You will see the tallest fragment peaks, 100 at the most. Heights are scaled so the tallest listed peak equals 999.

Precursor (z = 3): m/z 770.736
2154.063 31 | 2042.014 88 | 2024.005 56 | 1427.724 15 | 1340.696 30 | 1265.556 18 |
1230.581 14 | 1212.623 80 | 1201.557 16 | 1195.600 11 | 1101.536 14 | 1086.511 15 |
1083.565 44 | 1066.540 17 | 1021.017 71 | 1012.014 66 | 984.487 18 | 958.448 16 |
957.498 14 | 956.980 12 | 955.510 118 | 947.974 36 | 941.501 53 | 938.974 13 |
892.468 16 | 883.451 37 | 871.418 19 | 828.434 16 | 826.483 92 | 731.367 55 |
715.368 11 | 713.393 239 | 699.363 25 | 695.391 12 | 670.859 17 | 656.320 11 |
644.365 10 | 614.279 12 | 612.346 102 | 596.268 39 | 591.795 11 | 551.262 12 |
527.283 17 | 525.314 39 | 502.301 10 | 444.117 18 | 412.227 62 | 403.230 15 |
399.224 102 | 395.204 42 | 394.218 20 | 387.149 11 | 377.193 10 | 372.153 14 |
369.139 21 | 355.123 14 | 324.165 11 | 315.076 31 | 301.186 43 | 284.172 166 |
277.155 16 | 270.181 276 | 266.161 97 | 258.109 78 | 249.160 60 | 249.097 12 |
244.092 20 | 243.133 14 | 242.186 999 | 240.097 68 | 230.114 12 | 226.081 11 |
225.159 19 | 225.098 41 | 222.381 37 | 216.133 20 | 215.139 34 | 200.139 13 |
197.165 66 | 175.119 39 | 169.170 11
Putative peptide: (+57.02)-VLEQENLSKEQEITSLQHK
Posterior probability: 0.85
Other contenders: other, probability 0.15
Elemental formula: C98H164N28O36
Calculated monoisotopic mass: 2309.1863 Da
From protein: Tropomyosin (BJF96_g1428, A0A2J8D5W4)
Protein's organism: Verticillium dahliae
Measured neutral mass: 2309.186 Da
Ion assignments:
215.139	int IT
216.133	int SK
226.081	int EN-H2O
230.114	int EQ-CO
240.097	int EQ-H2O
242.186	a_2
243.133	int LE
244.092	int EN
258.109	int EQ
266.161	y_2-H2O
270.181	b_2
284.172	y_2
369.139	int EQE-H2O
372.153	int QEN
387.149	int EQE
394.218	y_3-H2O
395.204	y_3-NH3
399.224	b_3
412.227	y_3
525.314	y_4
527.283	b_4
612.346	y_5
656.320	b_5
670.859	y_11++
695.391	y_6-H2O
713.393	y_6
826.483	y_7
883.451	b_7
892.468	y_15++
947.974	y_16-NH3++
955.510	y_8
1012.014	y_17-H2O++
1021.017	y_17++
1066.540	y_9-NH3
1083.565	y_9
1195.600	y_10-NH3
1212.623	y_10
1340.696	y_11
1427.724	y_12
2024.005	y_17-NH3
2154.063	y_18

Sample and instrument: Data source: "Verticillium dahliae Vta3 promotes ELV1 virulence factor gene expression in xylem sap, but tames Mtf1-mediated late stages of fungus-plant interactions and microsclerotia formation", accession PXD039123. Taxon: Verticillium dahliae JR2. The study examines how the transcription factor Vta3 of the tomato wilt fungus Verticillium dahliae controls virulence genes and the regulator Mtf1. For proteomics, GFP-Trap pull-downs from the wild type, a free-GFP strain and a Vta3-GFP strain tested whether Mtf1 co-purifies with Vta3. The sample: strain: JR2; material: mycelium; medium: potato dextrose medium; time: 5 days growth; extract: GFP-Trap pull-down eluate. Proteins were digested with trypsin. Mass spectrometer used: Q Exactive HF. The software merged each recognised isotope cluster into one peak at charge 1.